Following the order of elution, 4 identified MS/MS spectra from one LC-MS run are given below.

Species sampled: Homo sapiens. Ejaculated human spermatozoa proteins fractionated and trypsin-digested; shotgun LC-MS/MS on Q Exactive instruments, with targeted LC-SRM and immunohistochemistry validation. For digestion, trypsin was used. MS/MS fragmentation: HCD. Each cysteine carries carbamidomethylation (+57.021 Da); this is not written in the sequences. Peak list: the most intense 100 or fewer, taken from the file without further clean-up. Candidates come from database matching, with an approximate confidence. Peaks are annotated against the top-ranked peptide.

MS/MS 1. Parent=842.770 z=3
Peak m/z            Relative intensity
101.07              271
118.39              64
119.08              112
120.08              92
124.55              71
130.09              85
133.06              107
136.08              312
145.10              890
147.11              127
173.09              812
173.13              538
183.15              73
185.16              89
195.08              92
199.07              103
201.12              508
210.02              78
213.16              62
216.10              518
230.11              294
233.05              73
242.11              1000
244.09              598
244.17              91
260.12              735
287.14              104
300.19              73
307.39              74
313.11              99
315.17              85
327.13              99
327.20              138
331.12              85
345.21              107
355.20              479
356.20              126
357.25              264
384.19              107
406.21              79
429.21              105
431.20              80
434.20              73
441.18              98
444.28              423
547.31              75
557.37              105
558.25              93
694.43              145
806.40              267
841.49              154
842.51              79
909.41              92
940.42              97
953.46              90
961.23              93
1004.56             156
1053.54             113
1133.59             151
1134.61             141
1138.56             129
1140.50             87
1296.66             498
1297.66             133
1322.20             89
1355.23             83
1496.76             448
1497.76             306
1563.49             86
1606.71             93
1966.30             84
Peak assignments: [(147.11, "y1 +K"), (357.25, "y3 +PI"), (444.28, "y4 +S"), (557.37, "y5 +I"), (694.43, "y6 +H"), (1004.56, "y8 +YF"), (1133.59, "y9 +E"), (1296.66, "y10 +Y"), (1496.76, "y12 +SL"), (173.09, "b2 +TA"), (260.12, "b3 +S"), (130.09, "y1-NH3"), (242.11, "b3-H2O"), (355.20, "b4-H2O"), (145.10, "a2"), (173.13, "SL-CO internal"), (185.16, "LV-CO internal"), (201.12, "SL internal"), (213.16, "LV internal"), (216.10, "QS internal"), (244.09, "DQ internal"), (300.19, "SLV internal"), (313.11, "DQS-H2O internal"), (315.17, "SQV internal"), (331.12, "DQS internal"), (101.07, "immonium Q"), (120.08, "immonium F"), (136.08, "immonium Y"), (356.20, "b4-H2O iso1"), (1297.66, "y10 iso1"), (1497.76, "y12 iso1")]
Peptide matches:
* TASLVDQSQVSLYEYFHISPIK picked at isotope +1: 90%
Chemical formula: C116H177N27O36
Precursor neutral mass: 2525.288 Da (M+1 peak)
Order not fixed by the main ion series: T1-A2, L4-V10, S11-L12, Y15-F16, P20-I21

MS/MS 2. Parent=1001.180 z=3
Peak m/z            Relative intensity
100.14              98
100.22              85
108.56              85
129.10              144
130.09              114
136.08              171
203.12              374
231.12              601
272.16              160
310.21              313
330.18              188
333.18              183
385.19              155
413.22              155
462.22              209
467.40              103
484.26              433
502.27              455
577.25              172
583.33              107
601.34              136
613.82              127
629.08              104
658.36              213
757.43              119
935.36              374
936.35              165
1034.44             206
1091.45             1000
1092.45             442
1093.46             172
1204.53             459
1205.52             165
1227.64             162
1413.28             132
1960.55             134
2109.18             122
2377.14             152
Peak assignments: [(333.18, "y3 +GEK"), (462.22, "y4 +E"), (577.25, "y5 +D"), (935.36, "y8 +NED"), (1034.44, "y9 +V"), (1091.45, "y10 +G"), (1204.53, "y11 +L"), (231.12, "b2 +MV"), (330.18, "b3 +V"), (502.27, "b5 +TA"), (601.34, "b6 +V"), (658.36, "b7 +G"), (757.43, "b8 +V"), (129.10, "y1-H2O"), (130.09, "y1-NH3"), (413.22, "b4-H2O"), (484.26, "b5-H2O"), (583.33, "b6-H2O"), (203.12, "a2"), (272.16, "VTA internal"), (1092.45, "y10 iso1"), (1093.46, "y10 iso2")]
Peptide matches:
* MVVTAVGVNSQTGIILTLLGVNEDDEGEK: 90%
Chemical formula: C128H217N33O47S
Precursor neutral mass: 3000.518 Da
Order not fixed by the main ion series: M1-V2, T4-A5, N9-L18, N22-D24, G27-K29

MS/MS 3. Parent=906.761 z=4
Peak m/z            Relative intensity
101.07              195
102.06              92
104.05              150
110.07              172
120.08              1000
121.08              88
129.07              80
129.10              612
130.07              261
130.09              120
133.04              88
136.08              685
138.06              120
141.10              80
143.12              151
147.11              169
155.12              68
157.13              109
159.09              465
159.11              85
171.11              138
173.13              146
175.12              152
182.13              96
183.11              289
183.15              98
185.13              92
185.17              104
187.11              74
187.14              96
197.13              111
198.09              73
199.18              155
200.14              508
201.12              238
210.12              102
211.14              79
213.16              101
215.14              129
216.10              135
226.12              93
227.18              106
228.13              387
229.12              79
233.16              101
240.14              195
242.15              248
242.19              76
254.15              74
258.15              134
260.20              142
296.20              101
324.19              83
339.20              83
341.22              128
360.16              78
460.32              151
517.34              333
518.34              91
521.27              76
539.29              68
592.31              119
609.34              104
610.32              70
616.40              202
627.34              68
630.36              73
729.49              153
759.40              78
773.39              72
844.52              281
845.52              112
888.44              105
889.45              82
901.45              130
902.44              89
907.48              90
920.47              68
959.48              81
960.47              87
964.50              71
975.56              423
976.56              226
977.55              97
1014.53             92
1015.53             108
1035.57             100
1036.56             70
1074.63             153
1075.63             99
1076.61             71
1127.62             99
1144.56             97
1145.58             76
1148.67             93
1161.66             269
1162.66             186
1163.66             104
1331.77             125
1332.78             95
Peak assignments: [(147.11, "y1 +K"), (260.20, "y2 +L"), (187.14, "y3 2+ +I"), (460.32, "y4 +S"), (517.34, "y5 +G"), (616.40, "y6 +V"), (729.49, "y7 +L"), (844.52, "y8 +D"), (975.56, "y9 +M"), (1074.63, "y10 +V"), (1161.66, "y11 +S"), (1331.77, "y13 +GL"), (228.13, "b2 +QV"), (341.22, "b3 +I"), (627.34, "b6 +QSA"), (1036.56, "b28 3+"), (129.10, "y1-H2O"), (130.09, "y1-NH3"), (242.19, "y2-H2O"), (210.12, "b2-H2O"), (324.19, "b3-NH3"), (539.29, "b5-NH3"), (609.34, "b6-H2O"), (610.32, "b6-NH3"), (773.39, "b7-NH3"), (901.45, "b8-H2O"), (902.44, "b8-NH3"), (1014.53, "b9-H2O"), (1127.62, "b10-H2O"), (101.07, "a1"), (200.14, "a2"), (143.12, "IG-CO internal"), (157.13, "AI-CO internal"), (159.11, "SV-CO internal"), (171.11, "IG internal"), (173.13, "LS-CO internal"), (183.11, "LS-H2O internal"), (185.13, "AI internal"), (185.17, "VI-CO internal"), (187.11, "SV internal"), (198.09, "QS-H2O internal"), (199.18, "II-CO internal"), (201.12, "LS internal"), (213.16, "VI internal"), (216.10, "QS internal"), (227.18, "II internal"), (229.12, "DL internal"), (240.14, "GLS-H2O internal"), (242.15, "IQ internal"), (258.15, "GLS internal"), (360.16, "MDL internal"), (102.06, "immonium E"), (104.05, "immonium M"), (136.08, "immonium Y"), (159.09, "immonium W"), (518.34, "y5 iso1"), (845.52, "y8 iso1"), (976.56, "y9 iso1"), (1015.53, "b9-H2O iso1"), (1075.63, "y10 iso1"), (1162.66, "y11 iso1"), (1163.66, "y11 iso2"), (1332.78, "y13 iso1")]
Peptide matches:
* QVIQSAYEIIKLKGYTSWAIGLSVMDLVGSILK: 90%
Chemical formula: C168H275N39O47S
Precursor neutral mass: 3623.015 Da
Order not fixed by the main ion series: Q1-V2, Q4-A6, Y7-I20, G21-L22

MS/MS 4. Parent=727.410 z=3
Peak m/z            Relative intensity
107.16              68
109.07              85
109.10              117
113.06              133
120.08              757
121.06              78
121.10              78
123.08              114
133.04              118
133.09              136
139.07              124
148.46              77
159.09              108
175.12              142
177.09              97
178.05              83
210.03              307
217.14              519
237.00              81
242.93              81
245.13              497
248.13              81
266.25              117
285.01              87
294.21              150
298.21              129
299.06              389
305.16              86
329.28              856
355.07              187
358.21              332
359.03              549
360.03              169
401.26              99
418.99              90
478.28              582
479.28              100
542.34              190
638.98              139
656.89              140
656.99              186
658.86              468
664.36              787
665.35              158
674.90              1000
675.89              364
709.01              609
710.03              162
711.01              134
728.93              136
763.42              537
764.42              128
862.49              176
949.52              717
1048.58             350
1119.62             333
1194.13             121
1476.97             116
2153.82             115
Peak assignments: [(175.12, "y1 +R"), (478.28, "y4 +GVF"), (664.36, "y5 +W"), (763.42, "y6 +V"), (862.49, "y7 +V"), (949.52, "y8 +S"), (1048.58, "y9 +V"), (1119.62, "y10 +A"), (245.13, "b2 +ML"), (358.21, "b3 +L"), (542.34, "b5 +LA"), (305.16, "y2-NH3"), (217.14, "a2"), (298.21, "LLA internal"), (120.08, "immonium F"), (133.04, "immonium C(cam)"), (159.09, "immonium W"), (479.28, "y4 iso1"), (764.42, "y6 iso1")]
Peptide matches:
* MLLLALFCVAVSVVWGVFR: 99%
Chemical formula: C105H166N24O22S2
Precursor neutral mass: 2179.208 Da
Order not fixed by the main ion series: M1-L2, L4-A5, L6-V9, G16-F18